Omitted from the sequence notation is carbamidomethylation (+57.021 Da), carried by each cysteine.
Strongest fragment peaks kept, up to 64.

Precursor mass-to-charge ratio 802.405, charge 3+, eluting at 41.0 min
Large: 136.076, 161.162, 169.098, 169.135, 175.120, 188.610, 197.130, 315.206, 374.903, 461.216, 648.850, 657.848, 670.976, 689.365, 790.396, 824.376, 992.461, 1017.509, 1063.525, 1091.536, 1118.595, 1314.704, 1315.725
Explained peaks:
b11: 1091.536
b8: 824.376
b10: 992.461
y14: 1314.704
internal-VP: 197.130
internal-VP-CO: 169.135
y3: 315.206
y11: 1017.509
internal-AP: 169.098
b9 2+: 461.216
y12: 1118.595
y8: 790.396
y14 2+: 657.848
y7: 689.365
y14-H2O 2+: 648.850
Plausible peptides: {"HQQQSGSAPAVPVTGAVTATSDPAK": 0.90}
Mods: none; Molecular formula: C101H165N31O37; Intensity explained: 77%; Bond coverage: 9 of 24; Order taken from the database: H1-A8, P12-V13, G15-V17, A19-D22, P23-K25

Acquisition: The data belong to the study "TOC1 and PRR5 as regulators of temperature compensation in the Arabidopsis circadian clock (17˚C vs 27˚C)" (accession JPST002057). Sample origin: Arabidopsis thaliana. The proteins were cleaved with trypsin. Mass spectrometer Orbitrap Exploris 480, fragmentation HCD.